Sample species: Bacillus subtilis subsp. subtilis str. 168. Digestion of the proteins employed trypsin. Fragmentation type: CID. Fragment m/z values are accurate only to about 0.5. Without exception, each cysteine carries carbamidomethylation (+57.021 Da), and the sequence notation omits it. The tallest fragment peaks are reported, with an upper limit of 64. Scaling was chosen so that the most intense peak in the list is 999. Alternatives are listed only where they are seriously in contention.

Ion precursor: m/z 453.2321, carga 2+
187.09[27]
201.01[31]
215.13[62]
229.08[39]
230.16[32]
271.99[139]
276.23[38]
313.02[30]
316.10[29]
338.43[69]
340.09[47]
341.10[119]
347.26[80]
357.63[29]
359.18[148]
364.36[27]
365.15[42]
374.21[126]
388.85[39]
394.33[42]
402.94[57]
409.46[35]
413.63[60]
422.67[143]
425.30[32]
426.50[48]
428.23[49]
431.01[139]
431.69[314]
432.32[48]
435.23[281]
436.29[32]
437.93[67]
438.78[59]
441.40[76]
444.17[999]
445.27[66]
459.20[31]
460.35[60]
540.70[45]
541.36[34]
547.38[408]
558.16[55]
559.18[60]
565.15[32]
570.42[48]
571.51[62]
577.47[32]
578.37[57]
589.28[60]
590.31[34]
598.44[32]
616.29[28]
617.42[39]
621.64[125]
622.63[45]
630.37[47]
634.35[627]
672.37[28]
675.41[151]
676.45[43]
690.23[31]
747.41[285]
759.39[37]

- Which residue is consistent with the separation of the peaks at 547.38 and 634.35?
  The separation is 86.97, consistent with serine (S) at residue mass 87.03.

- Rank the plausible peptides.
  (+43.01)-DLSSLAEK
Probability: 85%
Alternative assignments: none found

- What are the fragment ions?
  {"276.23": "y2+", "347.26": "y3+", "460.35": "y4+", "547.38": "y5+", "634.35": "y6+", "747.41": "y7+", "374.21": "y7++", "271.99": "b2+", "359.18": "b3+", "559.18": "b5+", "630.37": "b6+", "759.39": "b7+", "341.10": "b3-H2O+", "428.23": "b4-H2O+", "541.36": "b5-H2O+", "444.17": "parent-H2O++"}

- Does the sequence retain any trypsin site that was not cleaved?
  Missed cleavages: none.

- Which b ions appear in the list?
  b2, b3, b5, b6 and b7.